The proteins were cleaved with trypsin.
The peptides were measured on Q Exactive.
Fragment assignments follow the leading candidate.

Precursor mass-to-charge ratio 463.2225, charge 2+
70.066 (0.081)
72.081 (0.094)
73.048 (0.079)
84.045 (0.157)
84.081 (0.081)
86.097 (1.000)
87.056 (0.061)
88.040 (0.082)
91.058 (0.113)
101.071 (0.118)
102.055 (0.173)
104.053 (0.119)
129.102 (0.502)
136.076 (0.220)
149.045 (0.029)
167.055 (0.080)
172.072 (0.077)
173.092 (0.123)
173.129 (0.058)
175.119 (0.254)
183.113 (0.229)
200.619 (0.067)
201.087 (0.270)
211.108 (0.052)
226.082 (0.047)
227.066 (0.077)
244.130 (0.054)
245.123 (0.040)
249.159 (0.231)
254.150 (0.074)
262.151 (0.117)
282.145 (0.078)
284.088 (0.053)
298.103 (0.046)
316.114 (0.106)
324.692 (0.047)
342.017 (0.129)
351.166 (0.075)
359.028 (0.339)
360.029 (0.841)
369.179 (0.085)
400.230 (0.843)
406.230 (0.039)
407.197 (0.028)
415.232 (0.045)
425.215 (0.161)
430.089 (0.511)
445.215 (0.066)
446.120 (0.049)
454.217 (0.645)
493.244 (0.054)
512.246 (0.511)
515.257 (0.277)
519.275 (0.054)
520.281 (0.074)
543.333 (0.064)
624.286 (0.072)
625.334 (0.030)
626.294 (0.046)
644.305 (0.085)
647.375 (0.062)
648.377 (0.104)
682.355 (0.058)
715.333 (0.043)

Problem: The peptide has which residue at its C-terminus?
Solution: Arginine, R.

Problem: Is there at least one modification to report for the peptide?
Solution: Yes, this peptide has cyclisation to pyroglutamate on the N-terminus.

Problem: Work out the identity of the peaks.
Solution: y1 +R = 175.12, y3 +PQ = 400.23, y4 +D = 515.26, y5 +E = 644.31, y6 +A = 715.33, b2 +(-17.03)-QV = 211.11, b3 +A = 282.15, y5-H2O = 626.29, a1 = 84.05, a2 = 183.11, a3 = 254.15, p-H2O 2+ = 454.22, int. AED-H2O = 298.10, int. AED = 316.11, imm P = 70.07, imm V = 72.08, imm D = 88.04, imm Q = 101.07, imm E = 102.06

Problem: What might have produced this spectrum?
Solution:
  (-17.03)-QVAEDPQR 99%